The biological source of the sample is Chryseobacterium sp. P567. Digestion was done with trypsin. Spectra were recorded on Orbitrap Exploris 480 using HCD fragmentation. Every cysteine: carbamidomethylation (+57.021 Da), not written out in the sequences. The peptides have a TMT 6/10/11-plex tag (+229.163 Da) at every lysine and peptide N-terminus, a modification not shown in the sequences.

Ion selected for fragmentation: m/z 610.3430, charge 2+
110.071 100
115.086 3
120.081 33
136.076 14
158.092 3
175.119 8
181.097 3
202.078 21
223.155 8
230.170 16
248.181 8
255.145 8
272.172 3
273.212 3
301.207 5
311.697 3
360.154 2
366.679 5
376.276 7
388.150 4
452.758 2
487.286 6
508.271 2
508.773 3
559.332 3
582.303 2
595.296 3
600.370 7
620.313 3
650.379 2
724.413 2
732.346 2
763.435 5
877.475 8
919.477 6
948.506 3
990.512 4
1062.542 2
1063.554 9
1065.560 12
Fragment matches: 175.119 = y1+ +R; 272.172 = y2+ +P; 620.313 = y5+ +YNA; 919.477 = y7+ +WI; 301.207 = b1+ +A; 487.286 = b2+ +W; 600.370 = b3+ +I; 763.435 = b4+ +Y; 877.475 = b5+ +N; 948.506 = b6+ +A; 158.092 = y1-NH3+; 255.145 = y2-NH3+; 273.212 = a1+; 136.076 = Y immonium; 230.170 = intact tag
Rank 1: AWIYNAPR
P(correct): 0.99
Modifications: only the fixed ones | Chemical formula: C55[13C]4H87N14[15N]O13 | Calculated mass: 1218.6712 Da | Precursor error: +0.2 ppm | Matched intensity: 28% | Cleavage: one end was not made by the enzyme | Residues the ladder does not order: none